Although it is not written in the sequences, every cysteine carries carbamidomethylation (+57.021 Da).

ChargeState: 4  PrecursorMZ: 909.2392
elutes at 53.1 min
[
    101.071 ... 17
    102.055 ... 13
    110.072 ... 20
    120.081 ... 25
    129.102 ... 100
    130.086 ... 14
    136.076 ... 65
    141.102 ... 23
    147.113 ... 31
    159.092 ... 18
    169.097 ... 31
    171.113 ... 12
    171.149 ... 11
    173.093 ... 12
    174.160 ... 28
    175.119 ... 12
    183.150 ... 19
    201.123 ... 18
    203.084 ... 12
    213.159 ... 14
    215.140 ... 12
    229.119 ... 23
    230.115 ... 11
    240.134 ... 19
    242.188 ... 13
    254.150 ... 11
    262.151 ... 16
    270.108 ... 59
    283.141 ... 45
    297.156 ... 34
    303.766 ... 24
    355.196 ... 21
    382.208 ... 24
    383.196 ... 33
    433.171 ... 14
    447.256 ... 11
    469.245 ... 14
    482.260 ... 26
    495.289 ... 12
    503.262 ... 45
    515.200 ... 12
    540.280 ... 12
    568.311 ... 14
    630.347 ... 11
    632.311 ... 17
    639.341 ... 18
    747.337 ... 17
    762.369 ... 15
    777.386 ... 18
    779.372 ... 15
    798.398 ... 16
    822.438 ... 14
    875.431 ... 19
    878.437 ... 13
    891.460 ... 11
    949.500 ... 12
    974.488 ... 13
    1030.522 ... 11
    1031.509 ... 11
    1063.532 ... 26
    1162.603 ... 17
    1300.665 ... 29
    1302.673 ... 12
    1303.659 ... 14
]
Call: APAQTAVVEYPGDIVVKPGQVLTPTQVKDEPCVK (very likely)
Modified residues: only the fixed ones
Mass error: +4.2 ppm
Matched intensity: 58%
Bond coverage: 13 of 33
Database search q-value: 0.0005
Source protein: GH25425p (Dmel\CG6180, Q9VK60)
Residues: 93-126
Measured neutral mass: 3632.928 Da
What each peak is: 147.113 y1 | 503.262 y4 | 632.311 y5 | 747.337 y6 | 875.431 y7 | 974.488 y8 | 1300.665 y11 | 169.097 b2 | 240.134 b3 | 469.245 b5 | 540.280 b6 | 639.341 b7 | 1030.522 b10 | 129.102 y1-H2O | 130.086 y1-NH3 | 891.460 y16-NH3++ | 141.102 a2 | 270.108 int(PGD) | 283.141 int(PGQ) | 297.156 int(PAQ) | 382.208 int(PGQV) | 383.196 int(PGDI) | 433.171 int(YPGD) | 482.260 int(PGDIV) | 568.311 int(PAQTAV) | 101.071 Q immonium | 102.055 E immonium | 136.076 Y immonium

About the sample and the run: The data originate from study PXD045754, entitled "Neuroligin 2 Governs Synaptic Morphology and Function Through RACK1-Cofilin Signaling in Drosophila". The sample analysed here came from Drosophila melanogaster. Conditions of this sample: extract: affinity pull-down. Enzyme: trypsin. Acquired on Q Exactive with HCD.